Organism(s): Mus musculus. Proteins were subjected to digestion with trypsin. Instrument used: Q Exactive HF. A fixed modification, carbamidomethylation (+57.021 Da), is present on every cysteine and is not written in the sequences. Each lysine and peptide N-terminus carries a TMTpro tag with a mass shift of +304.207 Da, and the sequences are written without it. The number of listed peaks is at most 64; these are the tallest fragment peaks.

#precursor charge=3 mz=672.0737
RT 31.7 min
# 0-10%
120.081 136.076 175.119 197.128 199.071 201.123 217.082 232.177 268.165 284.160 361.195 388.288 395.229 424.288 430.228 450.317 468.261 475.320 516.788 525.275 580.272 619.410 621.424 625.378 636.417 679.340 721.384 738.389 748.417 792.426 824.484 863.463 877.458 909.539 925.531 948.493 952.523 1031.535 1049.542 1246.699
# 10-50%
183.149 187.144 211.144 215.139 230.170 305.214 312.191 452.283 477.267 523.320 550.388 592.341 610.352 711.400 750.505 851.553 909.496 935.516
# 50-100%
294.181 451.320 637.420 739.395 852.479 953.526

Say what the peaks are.
451.320 (y1 +K), 550.388 (y2 +V), 637.420 (y3 +S), 750.505 (y4 +I), 851.553 (y5 +T), 452.283 (b1 +F), 523.320 (b2 +A), 610.352 (b3 +S), 739.395 (b4 +E), 852.479 (b5 +I), 953.526 (b6 +T), 619.410 (y3-H2O), 592.341 (b3-H2O), 721.384 (b4-H2O), 935.516 (b6-H2O), 1246.699 (b9-H2O), 424.288 (a1), 711.400 (a4), 824.484 (a5), 925.531 (a6), 183.149 (int(PI-CO)), 187.144 (int(IT-CO)), 197.128 (int(IT-H2O)), 199.071 (int(SE-H2O)), 201.123 (int(IS)), 211.144 (int(PI)), 215.139 (int(IT)), 217.082 (int(SE)), 294.181 (int(ITP-H2O)), 312.191 (int(ITP)), 120.081 (F immonium), 305.214 (cleaved tag)

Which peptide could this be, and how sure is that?
FASEITPITISVK
How sure: firm, 99%
Probable second peptide in the scan: GIGTDEATIIDIVTHR (3+, m/z 672.37): 175.119 (y1), 475.320 (b2), 625.378 (y5), 748.417 (b5), 877.458 (b6), 948.493 (b7), 1049.542 (b8)